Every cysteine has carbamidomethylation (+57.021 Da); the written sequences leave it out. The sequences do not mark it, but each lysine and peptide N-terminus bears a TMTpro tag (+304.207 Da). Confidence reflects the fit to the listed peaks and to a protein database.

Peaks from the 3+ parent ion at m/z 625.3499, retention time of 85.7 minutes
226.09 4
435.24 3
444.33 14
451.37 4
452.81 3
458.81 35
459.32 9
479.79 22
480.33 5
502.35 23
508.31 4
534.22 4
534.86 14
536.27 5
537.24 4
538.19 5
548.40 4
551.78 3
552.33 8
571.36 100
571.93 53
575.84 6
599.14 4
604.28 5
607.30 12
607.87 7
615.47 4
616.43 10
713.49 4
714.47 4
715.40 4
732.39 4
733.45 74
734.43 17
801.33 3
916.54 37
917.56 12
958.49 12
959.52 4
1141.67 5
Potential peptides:
1) ADLEPGAPADFVLVR (60%)
Peaks accounted for: {"y_8": 916.54, "y_8++": 458.81, "y_11": 1141.67, "y_11++": 571.36, "b_3": 604.28, "b_4": 733.45, "b_6++": 444.33, "b_7": 958.49, "b_7++": 479.79, "y_5-H2O": 615.47, "y_5-NH3": 616.43, "b_4 iso1": 734.43, "y_8 iso1": 917.56, "b_7 iso1": 959.52}

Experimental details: organism=Streptomyces formicae. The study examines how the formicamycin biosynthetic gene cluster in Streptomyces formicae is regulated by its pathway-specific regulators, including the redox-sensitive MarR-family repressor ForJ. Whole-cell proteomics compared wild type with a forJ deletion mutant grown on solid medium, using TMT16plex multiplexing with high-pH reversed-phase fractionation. Sample details: material: whole-cell biomass; medium: SFM agar; time: 5 days growth. Protein cleavage by trypsin. Note that the data were acquired on Orbitrap Eclipse with CID fragmentation. Expect fragment mass errors of up to 0.5 m/z.